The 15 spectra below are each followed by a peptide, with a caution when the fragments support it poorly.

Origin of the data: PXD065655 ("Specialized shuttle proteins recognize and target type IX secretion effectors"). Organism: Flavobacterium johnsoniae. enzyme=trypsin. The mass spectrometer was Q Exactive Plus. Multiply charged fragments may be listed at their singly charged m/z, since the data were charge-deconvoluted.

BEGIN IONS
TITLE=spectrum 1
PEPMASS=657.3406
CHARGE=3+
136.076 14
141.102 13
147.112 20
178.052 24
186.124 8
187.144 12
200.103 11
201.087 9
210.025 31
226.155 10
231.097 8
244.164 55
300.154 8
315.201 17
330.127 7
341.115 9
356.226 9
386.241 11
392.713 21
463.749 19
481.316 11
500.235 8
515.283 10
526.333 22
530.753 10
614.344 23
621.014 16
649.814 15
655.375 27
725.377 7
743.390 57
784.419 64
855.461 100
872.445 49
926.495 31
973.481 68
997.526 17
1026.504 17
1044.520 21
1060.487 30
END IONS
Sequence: (cam)-KAVVAEEAAATEEVEAAPK
Estimated confidence: fairly confident, 85%
Peaks accounted for: y1 = 147.112; b1 = 186.124; internal AE = 201.087; y2-H2O = 226.155; internal TE = 231.097; y2 = 244.164; internal VAE = 300.154; y3 = 315.201; internal AEE = 330.127; b3 = 356.226; y4 = 386.241; b7^2 = 392.713; b9^2 = 463.749; y5 = 515.283; b5 = 526.333; y6 = 614.344; y13-NH3^2 = 649.814; b6 = 655.375; y7-H2O = 725.377; y7 = 743.390; b7 = 784.419; b8 = 855.461; y8 = 872.445; b9 = 926.495; y9 = 973.481; b10 = 997.526; y10-H2O = 1026.504; y10 = 1044.520

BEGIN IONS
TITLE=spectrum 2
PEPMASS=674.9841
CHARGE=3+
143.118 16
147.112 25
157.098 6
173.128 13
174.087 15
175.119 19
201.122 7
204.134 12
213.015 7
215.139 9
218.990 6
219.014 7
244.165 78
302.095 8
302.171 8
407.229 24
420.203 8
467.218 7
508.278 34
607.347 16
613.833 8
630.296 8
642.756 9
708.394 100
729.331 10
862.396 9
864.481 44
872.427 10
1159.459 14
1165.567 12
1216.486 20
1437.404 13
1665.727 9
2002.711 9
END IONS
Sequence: NSIGHGYED(cam)EGVTVTYPK
Estimated confidence: doubtful, 35%
Close rivals: NSIGHGYEDE(cam)GVTVTYPK [doubtful, 30%]
The doubt is over which residue is modified.
Peaks accounted for for the first candidate: y1 = 147.112; internal GV = 157.098; internal SI-CO = 173.128; a2 = 174.087; internal SI = 201.122; y2 = 244.165; internal ED(cam) = 302.095; internal TVT = 302.171; y3 = 407.229; y4 = 508.278; y5 = 607.347; y6 = 708.394; b7 = 729.331; y8 = 864.481; b10 = 1159.459; y10 = 1165.567; b11 = 1216.486

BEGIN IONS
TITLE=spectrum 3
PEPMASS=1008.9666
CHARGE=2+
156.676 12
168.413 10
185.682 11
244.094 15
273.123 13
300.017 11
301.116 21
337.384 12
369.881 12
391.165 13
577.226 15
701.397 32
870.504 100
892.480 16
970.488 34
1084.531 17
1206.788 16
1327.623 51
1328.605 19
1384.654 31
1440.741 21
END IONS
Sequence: NEFEIGENNPD(cam)GVLQER
Estimated confidence: doubtful, 30%
Close rivals: NEFE(cam)IGENNPDGVLQER [doubtful, 5%]
The doubt is over which residue is modified.
Peaks accounted for for the first candidate: b2 = 244.094; internal GEN = 301.116; b3 = 391.165; y6 = 701.397; y8 = 970.488; y9 = 1084.531; y11 = 1327.623; y12 = 1384.654

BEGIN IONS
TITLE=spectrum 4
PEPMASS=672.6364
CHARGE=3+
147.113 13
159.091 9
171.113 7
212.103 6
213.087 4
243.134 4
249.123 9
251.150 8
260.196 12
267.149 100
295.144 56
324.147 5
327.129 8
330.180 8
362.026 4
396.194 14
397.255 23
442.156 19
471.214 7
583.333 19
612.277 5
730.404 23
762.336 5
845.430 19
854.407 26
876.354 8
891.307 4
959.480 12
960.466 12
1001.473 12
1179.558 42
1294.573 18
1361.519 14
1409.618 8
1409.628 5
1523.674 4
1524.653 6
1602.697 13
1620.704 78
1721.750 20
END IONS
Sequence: FFTPNN(deam)DGYNDFWHIK
Estimated confidence: leaning, 70%
Close rivals: FFTPN(deam)NDGYNDFWHIK [doubtful, 30%]
The doubt is over which residue is modified.
Peaks accounted for for the first candidate: y1 = 147.113; imm W = 159.091; internal PN = 212.103; internal FT = 249.123; internal HI = 251.150; y2 = 260.196; a2 = 267.149; b2 = 295.144; internal WH = 324.147; internal PNN(deam) = 327.129; b3 = 396.194; y3 = 397.255; internal PNN(deam)D = 442.156; internal FWH = 471.214; y4 = 583.333; y5 = 730.404; y12^2 = 762.336; y6 = 845.430; b8-H2O = 876.354; y7 = 959.480; y9 = 1179.558; y10 = 1294.573; y11 = 1409.618; y12 = 1523.674; y13-H2O = 1602.697; y13 = 1620.704; y14 = 1721.750

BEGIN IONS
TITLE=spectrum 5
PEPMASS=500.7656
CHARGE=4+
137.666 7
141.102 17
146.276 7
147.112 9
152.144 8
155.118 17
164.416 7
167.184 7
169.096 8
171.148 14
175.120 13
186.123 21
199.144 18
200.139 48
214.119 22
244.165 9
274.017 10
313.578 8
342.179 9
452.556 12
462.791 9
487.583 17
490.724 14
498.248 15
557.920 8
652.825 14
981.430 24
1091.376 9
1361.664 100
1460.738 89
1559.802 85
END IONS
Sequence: NLNVVVGSEHTH(cam)GAQKPR
Estimated confidence: doubtful, 15%
Close rivals: NLNVVVGSEH(cam)THGAQKPR [doubtful, 10%]; NLNVVVGSE(cam)HTHGAQKPR [doubtful, 10%]
The doubt is over which residue is modified.
Peaks accounted for for the first candidate: internal VV-CO = 171.148; y1 = 175.120; internal NV-CO = 186.123; internal VV = 199.144; a2 = 200.139; internal NV = 214.119; b3 = 342.179; y13^3 = 487.583; y11^2 = 652.825; y12 = 1361.664; y13 = 1460.738; y14 = 1559.802

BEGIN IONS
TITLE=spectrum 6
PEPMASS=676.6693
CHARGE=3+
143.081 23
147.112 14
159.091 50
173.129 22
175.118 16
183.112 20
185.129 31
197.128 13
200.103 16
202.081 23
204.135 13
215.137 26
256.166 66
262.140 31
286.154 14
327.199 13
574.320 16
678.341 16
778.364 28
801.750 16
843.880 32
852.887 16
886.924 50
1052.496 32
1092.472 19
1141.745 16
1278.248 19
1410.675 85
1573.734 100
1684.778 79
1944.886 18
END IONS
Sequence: AALAQYTEKYE(cam)EALQDK
Estimated confidence: doubtful, 35%
Close rivals: AALAQYTEKYEE(cam)ALQDK [doubtful, 35%]
The doubt is over which residue is modified.
Peaks accounted for for the first candidate: b2 = 143.081; y1 = 147.112; internal AL = 185.129; internal AQ = 200.103; b3 = 256.166; y2 = 262.140; b4 = 327.199; y5 = 574.320; y12-H2O^2 = 778.364; y14^2 = 886.924; y8 = 1052.496; y11 = 1410.675; y12 = 1573.734; y13-NH3 = 1684.778

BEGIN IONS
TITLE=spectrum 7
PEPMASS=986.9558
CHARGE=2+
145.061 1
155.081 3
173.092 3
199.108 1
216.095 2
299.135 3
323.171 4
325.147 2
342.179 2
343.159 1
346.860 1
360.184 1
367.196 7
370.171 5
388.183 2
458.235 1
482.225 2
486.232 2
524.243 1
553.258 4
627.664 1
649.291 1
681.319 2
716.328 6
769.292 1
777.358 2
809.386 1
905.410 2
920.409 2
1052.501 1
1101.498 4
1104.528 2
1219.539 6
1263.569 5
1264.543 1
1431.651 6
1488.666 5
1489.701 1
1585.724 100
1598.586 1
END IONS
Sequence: TASGAPGPAYYQQQAD(cam)YK
Estimated confidence: doubtful, 25%
Close rivals: TASGAPGPAYYQQQADYK(cam) [doubtful, 15%]
The doubt is over which residue is modified.
Peaks accounted for for the first candidate: internal SG = 145.061; b2-H2O = 155.081; b2 = 173.092; b4-H2O = 299.135; internal APGP = 323.171; a5 = 360.184; b5-H2O = 370.171; b5 = 388.183; y3 = 482.225; internal PGPAY = 486.232; b7-H2O = 524.243; y4 = 553.258; y5 = 681.319; y11^2 = 716.328; y6 = 809.386; y7-NH3 = 920.409; y9 = 1263.569; y11 = 1431.651; y12 = 1488.666; y13 = 1585.724

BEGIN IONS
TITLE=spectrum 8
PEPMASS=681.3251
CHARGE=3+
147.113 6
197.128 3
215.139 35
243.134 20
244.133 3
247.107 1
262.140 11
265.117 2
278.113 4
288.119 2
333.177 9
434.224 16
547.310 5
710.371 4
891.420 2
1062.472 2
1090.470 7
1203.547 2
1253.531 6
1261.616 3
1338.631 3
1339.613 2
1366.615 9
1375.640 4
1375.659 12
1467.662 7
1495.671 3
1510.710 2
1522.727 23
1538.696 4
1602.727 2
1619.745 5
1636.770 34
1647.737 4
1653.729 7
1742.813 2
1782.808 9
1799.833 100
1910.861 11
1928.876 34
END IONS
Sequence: not identified

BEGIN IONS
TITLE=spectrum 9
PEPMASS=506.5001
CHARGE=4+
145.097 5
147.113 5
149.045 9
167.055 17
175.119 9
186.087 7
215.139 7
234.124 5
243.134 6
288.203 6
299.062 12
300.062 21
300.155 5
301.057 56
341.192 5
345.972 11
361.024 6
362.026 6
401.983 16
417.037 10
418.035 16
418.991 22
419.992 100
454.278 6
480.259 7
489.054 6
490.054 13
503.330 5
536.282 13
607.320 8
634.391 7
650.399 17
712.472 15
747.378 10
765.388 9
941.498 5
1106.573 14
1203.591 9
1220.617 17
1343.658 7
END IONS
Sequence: ANFNENINFS(fo)GHFSLKR
Estimated confidence: tentative, 40%
Peaks accounted for: y1 = 175.119; b2 = 186.087; y8^2 = 480.259; y4 = 503.330; y5 = 650.399; y8-H2O = 941.498; y9 = 1106.573; y10-NH3 = 1203.591; y10 = 1220.617

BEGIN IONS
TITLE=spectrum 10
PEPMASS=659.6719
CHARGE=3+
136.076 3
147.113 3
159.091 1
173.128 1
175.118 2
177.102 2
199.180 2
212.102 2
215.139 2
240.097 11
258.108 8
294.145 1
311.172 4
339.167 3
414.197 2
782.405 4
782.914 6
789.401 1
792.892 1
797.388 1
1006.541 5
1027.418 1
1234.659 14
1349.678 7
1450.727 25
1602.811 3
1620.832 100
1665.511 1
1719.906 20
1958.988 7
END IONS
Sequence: (fo)-QTVGLTDVEVTYSRPGAR
Estimated confidence: fairly confident, 85%
Peaks accounted for: imm Y = 136.076; y1 = 175.118; internal LT = 215.139; b2-H2O = 240.097; b2 = 258.108; b3-H2O = 339.167; b4 = 414.197; y14^2 = 782.405; y14^2 M+1 = 782.914; b14^2 = 789.401; y9 = 1006.541; y11 = 1234.659; y12 = 1349.678; y13 = 1450.727; y15-H2O = 1602.811; y15 = 1620.832; y16 = 1719.906

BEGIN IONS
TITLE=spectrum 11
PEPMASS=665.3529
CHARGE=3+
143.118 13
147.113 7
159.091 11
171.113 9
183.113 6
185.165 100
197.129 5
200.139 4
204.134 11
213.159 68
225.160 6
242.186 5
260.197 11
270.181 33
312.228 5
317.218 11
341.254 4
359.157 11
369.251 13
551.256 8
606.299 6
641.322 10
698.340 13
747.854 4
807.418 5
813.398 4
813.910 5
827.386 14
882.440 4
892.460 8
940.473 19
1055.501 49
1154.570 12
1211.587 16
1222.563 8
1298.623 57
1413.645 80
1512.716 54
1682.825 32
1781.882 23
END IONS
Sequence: VIVGIVDSGVDIEH(cam)EDLK
Estimated confidence: doubtful, 25%
Close rivals: VIVGIVDSGVDIEHED(cam)LK [doubtful, 20%]; VIVGIVDSGVDIEHE(cam)DLK [doubtful, 20%]; VIVGIVDSGVDIE(cam)HEDLK [doubtful, 10%]
The doubt is over which residue is modified.
Peaks accounted for for the first candidate: internal GI-CO = 143.118; y1 = 147.113; internal GI = 171.113; a2 = 185.165; b2 = 213.159; y2-H2O = 242.186; y2 = 260.197; internal IVG = 270.181; b3 = 312.228; a4 = 341.254; internal VDSG = 359.157; b4 = 369.251; y10^2 = 606.299; y5 = 698.340; y13-H2O^2 = 747.854; y14^2 = 813.398; y6 = 827.386; y16-H2O^2 = 882.440; y7 = 940.473; y8 = 1055.501; y9 = 1154.570; y10 = 1211.587; y11 = 1298.623; y12 = 1413.645; y13 = 1512.716; y15 = 1682.825; y16 = 1781.882

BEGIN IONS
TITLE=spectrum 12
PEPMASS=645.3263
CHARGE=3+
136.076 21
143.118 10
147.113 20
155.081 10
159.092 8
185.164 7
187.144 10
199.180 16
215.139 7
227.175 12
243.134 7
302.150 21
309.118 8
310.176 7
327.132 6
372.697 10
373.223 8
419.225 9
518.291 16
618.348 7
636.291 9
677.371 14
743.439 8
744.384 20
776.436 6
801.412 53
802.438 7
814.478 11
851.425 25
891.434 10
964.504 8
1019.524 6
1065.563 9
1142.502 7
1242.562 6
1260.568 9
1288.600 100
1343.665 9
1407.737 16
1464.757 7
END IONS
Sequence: GPFVYLVAGD(cam)NPEVNASK
Estimated confidence: doubtful, 20%
Close rivals: GPFVYLVAGDNPE(cam)VNASK [doubtful, 15%]
The doubt is over which residue is modified.
Peaks accounted for for the first candidate: imm Y = 136.076; y1 = 147.113; b2 = 155.081; b3 = 302.150; y7^2 = 372.697; y4 = 419.225; y5 = 518.291; b6 = 677.371; y7 = 744.384; b7 = 776.436

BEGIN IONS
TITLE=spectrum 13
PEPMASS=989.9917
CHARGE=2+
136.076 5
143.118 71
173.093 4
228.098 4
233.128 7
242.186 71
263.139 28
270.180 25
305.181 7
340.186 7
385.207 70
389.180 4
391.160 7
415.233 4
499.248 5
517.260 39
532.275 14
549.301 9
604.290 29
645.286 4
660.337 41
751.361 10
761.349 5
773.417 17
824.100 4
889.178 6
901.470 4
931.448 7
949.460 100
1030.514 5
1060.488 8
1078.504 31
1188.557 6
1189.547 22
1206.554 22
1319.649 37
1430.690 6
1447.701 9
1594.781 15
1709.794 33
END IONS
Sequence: (cam)-LVDFQIQEPTFSPDGTK
Estimated confidence: leaning, 75%
Peaks accounted for: a1 = 143.118; a2 = 242.186; b2 = 270.180; y3 = 305.181; b3 = 385.207; internal DFQ = 391.160; y5-H2O = 499.248; y5 = 517.260; b4 = 532.275; y6 = 604.290; internal PTFSPD = 645.286; b5 = 660.337; y7 = 751.361; b6 = 773.417; b7 = 901.470; y9-H2O = 931.448; y9 = 949.460; b8 = 1030.514; y10-H2O = 1060.488; y10 = 1078.504; y11-H2O = 1188.557; y11 = 1206.554; y12 = 1319.649; y13 = 1447.701; y14 = 1594.781; y15 = 1709.794

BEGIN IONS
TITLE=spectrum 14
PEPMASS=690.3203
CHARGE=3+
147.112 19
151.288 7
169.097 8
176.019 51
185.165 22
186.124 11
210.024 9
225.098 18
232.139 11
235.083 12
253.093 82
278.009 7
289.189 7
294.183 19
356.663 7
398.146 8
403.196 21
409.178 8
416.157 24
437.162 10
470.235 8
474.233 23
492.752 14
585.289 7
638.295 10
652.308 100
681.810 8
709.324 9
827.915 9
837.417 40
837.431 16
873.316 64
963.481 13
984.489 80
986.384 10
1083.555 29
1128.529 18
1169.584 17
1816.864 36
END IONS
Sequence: DHYNNNDIVFKGFSE(cam)GR
Estimated confidence: tentative, 50%
Close rivals: DHYNNNDIVFK(cam)GFSEGR [doubtful, 20%]
The doubt is over which residue is modified.
Peaks accounted for for the first candidate: internal KG = 186.124; a2 = 225.098; y2 = 232.139; b2-H2O = 235.083; b2 = 253.093; b3-H2O = 398.146; b3 = 416.157; b7^2 = 437.162; y8^2 = 492.752; y5 = 652.308; y6 = 709.324; y7 = 837.417; b7 = 873.316; y8 = 984.489; b8 = 986.384; y9 = 1083.555; y15 = 1816.864

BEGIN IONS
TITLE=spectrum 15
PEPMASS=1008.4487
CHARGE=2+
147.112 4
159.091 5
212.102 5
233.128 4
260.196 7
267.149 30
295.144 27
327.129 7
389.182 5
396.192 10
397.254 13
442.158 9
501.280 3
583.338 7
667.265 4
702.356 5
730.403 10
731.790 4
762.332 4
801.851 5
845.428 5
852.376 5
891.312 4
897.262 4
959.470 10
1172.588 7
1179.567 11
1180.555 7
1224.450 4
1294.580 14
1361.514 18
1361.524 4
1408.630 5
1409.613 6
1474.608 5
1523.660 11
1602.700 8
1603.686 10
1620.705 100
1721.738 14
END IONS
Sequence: FFTPNN(deam)DGYNDFWHIK
Estimated confidence: leaning, 80%
Close rivals: FFTPN(deam)NDGYNDFWHIK [doubtful, 20%]
The doubt is over which residue is modified.
Peaks accounted for for the first candidate: y1 = 147.112; imm W = 159.091; internal PN = 212.102; y2 = 260.196; a2 = 267.149; b2 = 295.144; internal PNN(deam) = 327.129; b3 = 396.192; y3 = 397.254; internal PNN(deam)D = 442.158; y4 = 583.338; y5 = 730.403; y12^2 = 762.332; y13-H2O^2 = 801.851; y6 = 845.428; y14-H2O^2 = 852.376; y7 = 959.470; y9 = 1179.567; y10 = 1294.580; y11 = 1409.613; y12 = 1523.660; y13-H2O = 1602.700; y13-NH3 = 1603.686; y13 = 1620.705; y14 = 1721.738